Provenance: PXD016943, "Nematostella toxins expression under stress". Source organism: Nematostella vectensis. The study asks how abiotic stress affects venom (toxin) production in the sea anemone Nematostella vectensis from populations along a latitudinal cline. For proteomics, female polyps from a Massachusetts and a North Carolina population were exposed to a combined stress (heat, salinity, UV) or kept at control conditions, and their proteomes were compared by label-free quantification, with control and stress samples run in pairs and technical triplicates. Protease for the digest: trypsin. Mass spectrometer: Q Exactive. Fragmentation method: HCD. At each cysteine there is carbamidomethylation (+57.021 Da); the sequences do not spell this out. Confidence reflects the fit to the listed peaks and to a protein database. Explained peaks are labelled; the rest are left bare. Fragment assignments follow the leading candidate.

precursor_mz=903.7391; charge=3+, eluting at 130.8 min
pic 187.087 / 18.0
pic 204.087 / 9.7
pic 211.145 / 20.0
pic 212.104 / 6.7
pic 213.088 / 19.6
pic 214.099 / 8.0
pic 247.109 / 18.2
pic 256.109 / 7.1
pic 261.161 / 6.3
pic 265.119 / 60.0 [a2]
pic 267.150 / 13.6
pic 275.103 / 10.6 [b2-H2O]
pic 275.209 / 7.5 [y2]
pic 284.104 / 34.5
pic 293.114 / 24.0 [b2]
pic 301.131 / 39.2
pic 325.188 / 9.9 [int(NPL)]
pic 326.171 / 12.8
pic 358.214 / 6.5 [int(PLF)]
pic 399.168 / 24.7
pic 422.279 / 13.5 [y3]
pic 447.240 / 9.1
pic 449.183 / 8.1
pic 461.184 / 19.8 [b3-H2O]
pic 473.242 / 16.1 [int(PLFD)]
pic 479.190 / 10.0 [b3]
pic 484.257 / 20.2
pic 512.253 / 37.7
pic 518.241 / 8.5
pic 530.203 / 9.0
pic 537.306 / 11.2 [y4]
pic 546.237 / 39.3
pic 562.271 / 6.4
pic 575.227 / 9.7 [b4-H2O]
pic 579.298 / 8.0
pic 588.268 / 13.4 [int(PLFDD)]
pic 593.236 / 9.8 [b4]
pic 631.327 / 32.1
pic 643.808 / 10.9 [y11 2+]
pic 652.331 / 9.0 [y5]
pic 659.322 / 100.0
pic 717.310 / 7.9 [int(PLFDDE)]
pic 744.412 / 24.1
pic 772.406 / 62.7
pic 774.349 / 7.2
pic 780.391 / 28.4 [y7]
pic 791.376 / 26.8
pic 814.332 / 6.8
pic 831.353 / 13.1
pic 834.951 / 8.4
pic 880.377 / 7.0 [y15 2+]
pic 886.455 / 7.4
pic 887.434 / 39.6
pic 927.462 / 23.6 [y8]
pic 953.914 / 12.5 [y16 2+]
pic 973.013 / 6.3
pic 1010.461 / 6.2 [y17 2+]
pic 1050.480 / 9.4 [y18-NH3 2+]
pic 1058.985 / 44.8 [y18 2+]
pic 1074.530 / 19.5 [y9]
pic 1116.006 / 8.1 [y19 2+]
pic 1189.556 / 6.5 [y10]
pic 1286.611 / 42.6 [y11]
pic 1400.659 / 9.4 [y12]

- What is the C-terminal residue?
  The residue is lysine (K).

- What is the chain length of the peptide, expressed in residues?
  A total of 22 residues.

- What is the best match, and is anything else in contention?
  EYWNPLFDDENPDFFGADDFKK, probability 99%

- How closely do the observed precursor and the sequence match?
  Calculation gives m/z 903.7308, hence an error of +9.1 ppm.

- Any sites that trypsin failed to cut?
  After K21; 1 in total.

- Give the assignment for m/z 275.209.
  The signal at m/z 275.209 corresponds to y2, namely the last 2 residues (KK), charge 1+.